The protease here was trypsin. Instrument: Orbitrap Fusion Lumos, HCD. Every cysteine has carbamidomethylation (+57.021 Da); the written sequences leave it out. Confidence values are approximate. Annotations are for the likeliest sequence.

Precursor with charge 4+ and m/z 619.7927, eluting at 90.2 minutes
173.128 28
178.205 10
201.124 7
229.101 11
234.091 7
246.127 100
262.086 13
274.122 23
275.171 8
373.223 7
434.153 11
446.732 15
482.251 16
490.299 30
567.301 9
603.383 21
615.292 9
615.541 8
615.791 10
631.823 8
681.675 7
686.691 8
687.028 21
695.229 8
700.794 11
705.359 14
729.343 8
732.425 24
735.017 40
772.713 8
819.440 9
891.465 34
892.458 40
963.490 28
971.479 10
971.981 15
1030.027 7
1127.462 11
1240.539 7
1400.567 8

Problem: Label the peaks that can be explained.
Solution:
| m/z | ion |
|---|---|
| 173.128 | IS-CO internal |
| 201.124 | IS internal |
| 234.091 | CT-CO internal |
| 246.127 | a2+ |
| 262.086 | CT internal |
| 274.122 | b2+ |
| 275.171 | y2+ |
| 373.223 | PFK internal |
| 434.153 | b3+ |
| 446.732 | y7++ |
| 482.251 | y8++ |
| 490.299 | y4+ |
| 567.301 | y10++ |
| 603.383 | y5+ |
| 615.292 | precursor-H2O++++ |
| 615.541 | precursor-NH3++++ |
| 615.791 | precursor-NH3++++ 13C |
| 631.823 | y11++ |
| 681.675 | y17+++ |
| 695.229 | b5+ |
| 700.794 | b11++ |
| 705.359 | y12++ |
| 732.425 | y6+ |
| 735.017 | y18+++ |
| 772.713 | y19+++ |
| 891.465 | y15++ |
| 892.458 | y7+ |
| 963.490 | y8+ |
| 971.479 | y16++ |
| 971.981 | y16++ 13C |

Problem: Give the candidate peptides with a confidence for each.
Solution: CLCTCPFKFEGIACEISKQK - confident, 99%

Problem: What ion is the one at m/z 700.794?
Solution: The peak at m/z 700.794 is b11++: the first 11 residues (CLCTCPFKFEG), charge 2+.

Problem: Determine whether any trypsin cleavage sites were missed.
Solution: 2, C-terminal to K8 and K18.

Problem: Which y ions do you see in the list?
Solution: y2, y4, y5, y6, y7, y8, y10, y11, y12, y15, y16, y17, y18 and y19.

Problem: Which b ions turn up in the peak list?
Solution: b2, b3, b5 and b11.